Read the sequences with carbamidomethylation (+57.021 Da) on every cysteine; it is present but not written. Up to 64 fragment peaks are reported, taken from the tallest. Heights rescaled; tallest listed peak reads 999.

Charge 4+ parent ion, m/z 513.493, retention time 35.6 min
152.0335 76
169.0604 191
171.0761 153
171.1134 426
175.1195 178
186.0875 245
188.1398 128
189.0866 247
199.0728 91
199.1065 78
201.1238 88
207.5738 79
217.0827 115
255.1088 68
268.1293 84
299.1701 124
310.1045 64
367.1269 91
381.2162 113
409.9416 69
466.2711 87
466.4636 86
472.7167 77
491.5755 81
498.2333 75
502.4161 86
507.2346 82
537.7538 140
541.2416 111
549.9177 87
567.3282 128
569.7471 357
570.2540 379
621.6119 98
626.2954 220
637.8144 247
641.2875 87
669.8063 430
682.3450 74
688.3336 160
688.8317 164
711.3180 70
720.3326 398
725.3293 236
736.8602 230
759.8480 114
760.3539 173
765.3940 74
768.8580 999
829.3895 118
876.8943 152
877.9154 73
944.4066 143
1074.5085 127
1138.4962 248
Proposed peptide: LGQSEPTSIGHDM[+15.9949]DTYKR
Estimated confidence: low
Alternative assignments: LGQSEPTSLGHDM[+15.9949]DTYKR (low)
Ions assigned (top candidate):
171.0761: internal-TS-H2O
171.1134: b2
175.1195: y1
186.0875: internal-GQ
189.0866: internal-TS
199.0728: internal-SE-H2O
199.1065: internal-PT
201.1238: internal-SI
217.0827: internal-SE
299.1701: b3
466.2711: y3
472.7167: y7++
537.7538: y9-CH4SO++
541.2416: y8++
567.3282: y4
569.7471: y9++
570.2540: y9++ M+1
626.2954: y10++
637.8144: y11-CH4SO++
669.8063: y11++
682.3450: y5
688.3336: y12-CH4SO++
688.8317: y12-CH4SO++ M+1
711.3180: y12-H2O++
720.3326: y12++
736.8602: y13-CH4SO++
759.8480: y13-H2O++
760.3539: y13-NH3++
765.3940: y6-CH4SO
768.8580: y13++
829.3895: y6
876.8943: y15++
944.4066: y7
1138.4962: y9

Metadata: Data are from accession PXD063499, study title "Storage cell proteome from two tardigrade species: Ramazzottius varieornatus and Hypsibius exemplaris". Species listed for the study: Ramazzottius varieornatus and Hypsibius exemplaris. Digestion was done with trypsin. For these measurements the instrument was Orbitrap Exploris 480 and fragmentation was done by HCD.